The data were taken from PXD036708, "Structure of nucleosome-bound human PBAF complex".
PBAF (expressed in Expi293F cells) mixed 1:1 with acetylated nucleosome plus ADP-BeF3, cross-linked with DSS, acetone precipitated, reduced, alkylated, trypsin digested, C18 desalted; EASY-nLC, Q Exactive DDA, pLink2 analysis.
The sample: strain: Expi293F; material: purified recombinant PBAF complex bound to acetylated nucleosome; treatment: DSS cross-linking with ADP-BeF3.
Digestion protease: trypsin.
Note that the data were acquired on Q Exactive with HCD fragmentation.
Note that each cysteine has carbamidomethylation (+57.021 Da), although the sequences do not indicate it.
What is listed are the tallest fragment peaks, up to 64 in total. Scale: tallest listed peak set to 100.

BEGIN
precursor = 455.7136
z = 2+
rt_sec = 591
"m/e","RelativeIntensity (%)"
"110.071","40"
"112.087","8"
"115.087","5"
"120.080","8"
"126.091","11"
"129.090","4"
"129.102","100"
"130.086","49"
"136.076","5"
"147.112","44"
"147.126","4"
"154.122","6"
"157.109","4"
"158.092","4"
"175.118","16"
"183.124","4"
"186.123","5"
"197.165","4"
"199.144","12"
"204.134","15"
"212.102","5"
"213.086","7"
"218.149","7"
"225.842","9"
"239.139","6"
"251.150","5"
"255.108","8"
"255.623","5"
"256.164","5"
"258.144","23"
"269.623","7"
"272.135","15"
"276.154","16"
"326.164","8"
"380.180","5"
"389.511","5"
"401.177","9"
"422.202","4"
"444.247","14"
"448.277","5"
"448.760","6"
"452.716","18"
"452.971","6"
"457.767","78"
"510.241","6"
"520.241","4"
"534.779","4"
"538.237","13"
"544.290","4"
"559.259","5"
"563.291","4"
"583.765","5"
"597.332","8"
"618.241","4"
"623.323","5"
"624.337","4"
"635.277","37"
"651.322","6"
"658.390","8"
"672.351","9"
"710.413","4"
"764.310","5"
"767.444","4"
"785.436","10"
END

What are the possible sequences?
RDFTDEK
Match confidence: 0.95

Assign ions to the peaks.
147.112 -> y1, 276.154 -> y2, 272.135 -> b2, 520.241 -> b4, 635.277 -> b5, 764.310 -> b6, 129.102 -> y1-H2O, 130.086 -> y1-NH3, 258.144 -> y2-H2O, 255.108 -> b2-NH3, 618.241 -> b5-NH3, 112.087 -> imm. R-NH3, 120.080 -> imm. F

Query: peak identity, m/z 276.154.
The m/z 276.154 peak is y2, meaning the last 2 residues (EK), charge 1+.

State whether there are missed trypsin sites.
Yes, 1; the enzyme did not cut after R1.

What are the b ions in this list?
b2, b4, b5 and b6.

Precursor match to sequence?
The calculated value is m/z 455.7169, and the resulting error is -7.2 ppm.